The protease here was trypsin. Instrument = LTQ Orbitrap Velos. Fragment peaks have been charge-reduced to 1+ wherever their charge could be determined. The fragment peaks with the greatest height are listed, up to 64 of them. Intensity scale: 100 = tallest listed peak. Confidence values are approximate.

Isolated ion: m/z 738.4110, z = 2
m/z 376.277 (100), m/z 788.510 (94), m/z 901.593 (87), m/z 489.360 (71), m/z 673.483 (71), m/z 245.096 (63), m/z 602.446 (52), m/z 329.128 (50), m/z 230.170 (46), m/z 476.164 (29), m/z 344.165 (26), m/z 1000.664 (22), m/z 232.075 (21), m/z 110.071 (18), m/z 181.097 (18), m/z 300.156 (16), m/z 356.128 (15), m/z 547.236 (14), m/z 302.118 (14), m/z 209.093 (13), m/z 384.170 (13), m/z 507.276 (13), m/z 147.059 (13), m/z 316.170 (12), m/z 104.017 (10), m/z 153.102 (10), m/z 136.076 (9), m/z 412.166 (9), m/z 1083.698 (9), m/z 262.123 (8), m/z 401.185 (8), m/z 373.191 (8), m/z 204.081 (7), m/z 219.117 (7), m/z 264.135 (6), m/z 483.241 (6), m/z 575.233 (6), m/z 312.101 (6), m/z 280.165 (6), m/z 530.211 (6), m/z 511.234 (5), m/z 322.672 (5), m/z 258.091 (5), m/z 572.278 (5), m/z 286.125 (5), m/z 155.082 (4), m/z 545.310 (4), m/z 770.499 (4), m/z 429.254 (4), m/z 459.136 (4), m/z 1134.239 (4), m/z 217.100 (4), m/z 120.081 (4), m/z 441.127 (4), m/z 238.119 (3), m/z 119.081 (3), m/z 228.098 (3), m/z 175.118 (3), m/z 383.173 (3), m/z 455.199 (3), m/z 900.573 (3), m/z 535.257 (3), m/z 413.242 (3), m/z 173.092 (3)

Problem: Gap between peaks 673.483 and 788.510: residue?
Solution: The spacing comes out at 115.027. That corresponds to aspartate (D), residue mass 115.027.

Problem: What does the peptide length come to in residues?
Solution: Residue count: 11.

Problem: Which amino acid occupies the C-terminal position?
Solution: Lysine, K.

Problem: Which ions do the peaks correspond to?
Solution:
376.28 y1 +K(+229.16)
489.36 y2 +I
602.45 y3 +L
673.48 y4 +A
788.51 y5 +D
901.59 y6 +L
1000.66 y7 +V
232.08 b2 +C(+71.04)G
329.13 b3 +P
476.16 b4 +M(+15.99)
575.23 b5 +V
770.50 y5-H2O
1083.70 y8-CH4SO
412.17 b4-CH4SO
511.23 b5-CH4SO
147.06 a1
204.08 a2
547.24 a5
155.08 int(GP)
217.10 int(PM(+15.99)-CO)
245.10 int(PM(+15.99))
300.16 int(LDA)
302.12 int(GPM(+15.99))
344.17 int(PM(+15.99)V)
401.19 int(GPM(+15.99)V)
413.24 int(LDAL)
572.28 int(PM(+15.99)VLD)
230.17 tag ion

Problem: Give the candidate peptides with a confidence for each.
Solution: C(+71.04)GPM(+15.99)VLDALIK(+229.16) (prob. 99%)

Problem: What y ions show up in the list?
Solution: y1, y2, y3, y4, y5, y6 and y7.

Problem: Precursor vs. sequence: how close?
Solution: A theoretical m/z of 738.4118 puts the error at -1.1 ppm.

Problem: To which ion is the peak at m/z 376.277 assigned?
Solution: m/z 376.277 = y1; the last residue (K), charge 1+.